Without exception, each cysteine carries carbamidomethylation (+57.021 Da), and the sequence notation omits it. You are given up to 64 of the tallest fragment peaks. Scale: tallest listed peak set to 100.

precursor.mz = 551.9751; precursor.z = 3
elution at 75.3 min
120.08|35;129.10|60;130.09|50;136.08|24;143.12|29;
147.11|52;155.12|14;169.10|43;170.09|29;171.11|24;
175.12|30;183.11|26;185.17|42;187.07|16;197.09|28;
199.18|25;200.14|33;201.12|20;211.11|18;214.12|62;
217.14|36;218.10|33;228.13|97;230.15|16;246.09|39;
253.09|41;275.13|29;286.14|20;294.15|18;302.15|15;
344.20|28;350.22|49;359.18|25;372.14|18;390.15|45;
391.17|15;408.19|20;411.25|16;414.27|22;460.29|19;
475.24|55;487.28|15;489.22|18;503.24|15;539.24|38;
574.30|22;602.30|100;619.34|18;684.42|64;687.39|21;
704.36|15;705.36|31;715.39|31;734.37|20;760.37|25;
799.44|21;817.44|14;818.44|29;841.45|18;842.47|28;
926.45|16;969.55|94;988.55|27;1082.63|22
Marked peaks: 147.11 [y1 +K]; 414.27 [y4 +PAV]; 684.42 [y6 +NR]; 799.44 [y7 +D]; 969.55 [y9 +GL]; 1082.63 [y10 +I]; 214.12 [b2 +VN]; 129.10 [y1-H2O]; 130.09 [y1-NH3]; 197.09 [b2-NH3]; 286.14 [int(GLD)]; 302.15 [int(MIG)]; 359.18 [int(LNM)]
Suggested sequence: VNLNMIGLDNRPAVK
P(correct): 0.99
Alternatives: n/a
Mods: none
Molecular formula: C71H124N22O21S
Calculated monoisotopic mass: 1652.9032 Da
Error: +0.2 ppm
Explained intensity: 27%
Protein: DNA topoisomerase 4 subunit A (parC, B4F2J2)
Location: 331-345
Species: Proteus mirabilis
Observed mass: 1652.903 Da
Probably mixed in: LVHHDIIDAVMNM[+15.9949]K, 3+, precursor 551.28. Ions: 294.15 [y2]; 350.22 [b3]; 408.19 [y3]; 487.28 [b4]; 602.30 [b5]; 715.39 [b6]

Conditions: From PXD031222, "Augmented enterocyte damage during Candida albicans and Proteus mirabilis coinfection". The study's record names Candida albicans and Proteus mirabilis HI4320. Sample conditions: strain: HI4320; medium: KBM cell culture medium; treatment: none (unconditioned medium); time: 5 h. Peptides were generated by digestion with trypsin. The experiment used Q Exactive HF as its mass spectrometer.